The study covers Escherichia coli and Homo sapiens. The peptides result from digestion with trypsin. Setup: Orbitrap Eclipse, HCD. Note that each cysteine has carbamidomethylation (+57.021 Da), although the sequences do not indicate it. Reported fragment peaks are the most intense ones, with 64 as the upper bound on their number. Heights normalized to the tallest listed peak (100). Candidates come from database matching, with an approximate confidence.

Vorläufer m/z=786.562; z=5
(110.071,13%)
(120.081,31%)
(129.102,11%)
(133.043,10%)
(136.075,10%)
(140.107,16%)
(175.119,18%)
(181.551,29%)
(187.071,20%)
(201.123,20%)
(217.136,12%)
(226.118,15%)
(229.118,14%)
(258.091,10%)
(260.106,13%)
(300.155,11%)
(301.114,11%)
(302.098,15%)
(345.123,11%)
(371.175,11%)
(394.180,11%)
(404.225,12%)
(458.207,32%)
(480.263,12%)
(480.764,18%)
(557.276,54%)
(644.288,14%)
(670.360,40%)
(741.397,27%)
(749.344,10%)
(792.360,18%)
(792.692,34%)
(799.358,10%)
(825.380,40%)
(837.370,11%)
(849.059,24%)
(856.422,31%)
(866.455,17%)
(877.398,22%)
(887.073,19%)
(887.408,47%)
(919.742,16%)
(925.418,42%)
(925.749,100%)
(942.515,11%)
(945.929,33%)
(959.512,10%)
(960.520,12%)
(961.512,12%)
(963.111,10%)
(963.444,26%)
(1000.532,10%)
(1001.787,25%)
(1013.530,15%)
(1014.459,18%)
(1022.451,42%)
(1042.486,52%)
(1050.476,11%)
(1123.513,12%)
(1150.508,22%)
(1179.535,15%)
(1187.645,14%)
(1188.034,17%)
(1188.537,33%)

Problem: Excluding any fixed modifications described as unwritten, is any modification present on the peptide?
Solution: None to report.

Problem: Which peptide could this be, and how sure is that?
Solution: {"SPCIVLADADLDNAVEFAHHGVFYHQGQCCIAASR": "secure"}

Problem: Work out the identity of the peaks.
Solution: H immonium 110.071, F immonium 120.081, C(cam) immonium 133.043, Y immonium 136.075, y1 175.119, int AD 187.071, int DL-CO 201.123, int DL 229.118, int PC 258.091, int LAD 300.155, int DNA 301.114, int DAD 302.098, b3 345.123, int PCI 371.175, y4 404.225, b4 458.207, b5 557.276, y11++ 644.288, b6 670.360, b7 741.397, y19+++ 749.344, y20+++ 792.360, y20+++ M+1 792.692, y13++ 799.358, y21+++ 825.380, y7 837.370, y22+++ 849.059, b8 856.422, y15++ 877.398, y23+++ 887.073, y23+++ M+1 887.408, y24+++ 925.418, y24+++ M+1 925.749, y16++ 945.929, y25+++ 963.111, y25+++ M+1 963.444, y17++ 1014.459, y9 1022.451, b10 1042.486, y19++ 1123.513, y10 1150.508, y20++ 1188.034, y20++ M+1 1188.537

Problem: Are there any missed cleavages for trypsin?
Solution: Zero.

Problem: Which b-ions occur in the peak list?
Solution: b3, b4, b5, b6, b7, b8 and b10.